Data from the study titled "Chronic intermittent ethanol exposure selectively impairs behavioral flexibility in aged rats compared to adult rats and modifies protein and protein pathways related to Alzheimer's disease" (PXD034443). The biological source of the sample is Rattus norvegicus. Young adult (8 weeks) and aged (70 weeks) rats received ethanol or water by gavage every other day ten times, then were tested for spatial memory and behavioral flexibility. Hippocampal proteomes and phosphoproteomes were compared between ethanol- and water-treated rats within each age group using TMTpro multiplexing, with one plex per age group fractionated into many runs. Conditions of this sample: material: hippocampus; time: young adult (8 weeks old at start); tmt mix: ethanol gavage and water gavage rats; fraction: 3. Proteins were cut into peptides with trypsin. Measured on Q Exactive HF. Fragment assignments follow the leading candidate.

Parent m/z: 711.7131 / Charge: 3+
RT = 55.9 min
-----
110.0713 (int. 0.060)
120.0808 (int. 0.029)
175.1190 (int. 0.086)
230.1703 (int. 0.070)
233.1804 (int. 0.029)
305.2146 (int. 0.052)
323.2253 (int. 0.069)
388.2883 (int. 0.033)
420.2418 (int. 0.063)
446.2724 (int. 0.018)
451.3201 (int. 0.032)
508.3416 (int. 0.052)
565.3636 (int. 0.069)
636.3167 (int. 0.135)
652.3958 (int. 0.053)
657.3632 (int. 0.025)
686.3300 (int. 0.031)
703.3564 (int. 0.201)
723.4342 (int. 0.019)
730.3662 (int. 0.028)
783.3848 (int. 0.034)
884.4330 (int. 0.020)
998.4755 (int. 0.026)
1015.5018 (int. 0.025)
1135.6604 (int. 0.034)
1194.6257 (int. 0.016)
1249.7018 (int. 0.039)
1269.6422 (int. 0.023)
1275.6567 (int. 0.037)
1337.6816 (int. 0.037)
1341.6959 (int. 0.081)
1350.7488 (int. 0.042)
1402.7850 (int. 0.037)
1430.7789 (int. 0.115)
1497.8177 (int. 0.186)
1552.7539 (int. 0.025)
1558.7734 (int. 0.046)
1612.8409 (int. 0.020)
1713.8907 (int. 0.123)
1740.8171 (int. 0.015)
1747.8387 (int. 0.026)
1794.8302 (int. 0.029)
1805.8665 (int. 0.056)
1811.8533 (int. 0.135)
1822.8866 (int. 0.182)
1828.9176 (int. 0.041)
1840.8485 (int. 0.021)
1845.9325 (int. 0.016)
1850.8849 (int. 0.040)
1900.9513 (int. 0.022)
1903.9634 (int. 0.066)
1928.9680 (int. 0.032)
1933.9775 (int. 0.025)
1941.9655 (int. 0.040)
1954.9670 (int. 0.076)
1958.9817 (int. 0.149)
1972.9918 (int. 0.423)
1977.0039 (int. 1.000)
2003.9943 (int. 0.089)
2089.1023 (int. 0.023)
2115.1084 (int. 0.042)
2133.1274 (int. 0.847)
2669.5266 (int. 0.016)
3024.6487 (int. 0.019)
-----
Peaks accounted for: 120.0808 = immonium F | 175.1190 = y1 | 305.2146 = tag ion | 420.2418 = b1 | 446.2724 = y4 | 636.3167 = b3 | 686.3300 = y6-NH3 | 703.3564 = y6 | 783.3848 = b4 | 884.4330 = b5 | 998.4755 = b6 | 1135.6604 = y7 | 1249.7018 = y8 | 1350.7488 = y9 | 1402.7850 = a7 | 1430.7789 = b7 | 1497.8177 = y10 | 1612.8409 = y11 | 1713.8907 = y12 | 1828.9176 = b11-NH3 | 1845.9325 = b11 | 2133.1274 = precursor
Proposed peptides:
  (tmtpro)-DTDFTNK(tmtpro)PC(cam)ASLR: confident
Molecular formula: C79[13C]14H151N21[15N]4O29S | Monoisotopic mass: 2132.1181 Da | Precursor error: -0.3 ppm | Matched intensity: 40% | Bonds covered: 10 of 12 | Observed mass: 2132.117 Da